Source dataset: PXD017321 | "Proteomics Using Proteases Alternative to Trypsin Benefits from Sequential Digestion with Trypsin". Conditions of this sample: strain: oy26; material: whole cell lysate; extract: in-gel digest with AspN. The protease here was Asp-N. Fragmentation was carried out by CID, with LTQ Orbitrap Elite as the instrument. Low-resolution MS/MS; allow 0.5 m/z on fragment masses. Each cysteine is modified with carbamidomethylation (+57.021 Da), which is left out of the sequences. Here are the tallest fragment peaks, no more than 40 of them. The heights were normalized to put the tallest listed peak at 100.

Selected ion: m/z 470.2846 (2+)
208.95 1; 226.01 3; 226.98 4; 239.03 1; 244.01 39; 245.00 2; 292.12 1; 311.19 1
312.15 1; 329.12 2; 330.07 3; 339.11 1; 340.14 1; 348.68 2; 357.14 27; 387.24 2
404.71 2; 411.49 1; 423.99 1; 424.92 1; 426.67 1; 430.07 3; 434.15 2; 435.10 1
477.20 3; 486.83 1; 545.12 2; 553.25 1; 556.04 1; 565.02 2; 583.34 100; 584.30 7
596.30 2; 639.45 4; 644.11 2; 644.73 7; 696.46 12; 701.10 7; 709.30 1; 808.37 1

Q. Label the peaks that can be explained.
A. {"583.34": "y5", "696.46": "y6 +I", "244.01": "b2 +DQ", "357.14": "b3 +I", "226.01": "b2-H2O", "226.98": "b2-NH3", "329.12": "a3", "584.30": "y5 iso1"}

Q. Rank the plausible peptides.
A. DQIPVRVL 99%

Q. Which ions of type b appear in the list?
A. b2 and b3.

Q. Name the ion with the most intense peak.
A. m/z 583.34 = y5; the last 5 residues (PVRVL), charge 1+.